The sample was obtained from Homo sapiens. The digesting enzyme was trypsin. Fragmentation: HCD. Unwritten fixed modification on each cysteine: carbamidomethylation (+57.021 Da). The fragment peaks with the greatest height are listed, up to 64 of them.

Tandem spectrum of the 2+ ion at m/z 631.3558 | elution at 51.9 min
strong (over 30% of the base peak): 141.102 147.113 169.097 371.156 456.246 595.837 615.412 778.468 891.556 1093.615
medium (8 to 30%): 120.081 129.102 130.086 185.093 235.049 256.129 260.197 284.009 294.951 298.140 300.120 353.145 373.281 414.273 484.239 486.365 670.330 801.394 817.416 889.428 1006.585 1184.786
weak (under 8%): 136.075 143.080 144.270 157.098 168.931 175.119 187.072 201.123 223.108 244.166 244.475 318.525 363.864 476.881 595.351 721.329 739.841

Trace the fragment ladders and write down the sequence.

The precursor's neutral mass is 1260.697 Da, given m/z 631.3558 and charge 2+.

The y series is read from the C-terminus and starts from water plus a proton (19.018):
y1 147.113: +128.095 = K
y2 260.197: +113.084 = L/I
y3 373.281: +113.084 = L/I
y4 486.365: +113.084 = L/I
y5 615.412: +129.047 = maybe E
y6 778.468: +163.056 = Y
y7 891.556: +113.088 = L/I
y8 1006.585: +115.029 = D
y9 1093.615: +87.030 = S
Delta (MH+ - last y): 168.09 = tentatively A + P, order unknown

Here is the b series, read from the N-terminus and starting from a proton (1.007):
b2 169.097: +168.090 = tentatively A + P, order unknown
b3 256.129: +87.032 = S
b4 371.156: +115.027 = D
b5 484.239: +113.083 = L/I
b? 889.428: +405.189 = unidentified residues
Final b -> MH+ less water: 354.27 = unidentified residues

These singly charged ions give only part of the sequence: <168.090>SDLY<129.047>LLLK. I and L are not distinguished.

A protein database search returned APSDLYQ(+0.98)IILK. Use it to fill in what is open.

- AP: calculated 168.090, observed 168.090
- Q(+0.98): calculated 129.043, observed 129.047
Peptide mass: 1260.697 Da (calculated).

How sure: very high, 99%
What each peak is: 147.11 y1, 260.20 y2, 373.28 y3, 486.37 y4, 615.41 y5, 778.47 y6, 891.56 y7, 1006.59 y8, 1093.62 y9, 595.84 y10 2+, 169.10 b2, 256.13 b3, 371.16 b4, 484.24 b5, 889.43 b8, 129.10 y1-H2O, 130.09 y1-NH3, 353.15 b4-H2O, 141.10 a2, 456.25 a5, 157.10 internal PS-CO, 185.09 internal PS, 300.12 internal PSD, 136.08 imm Y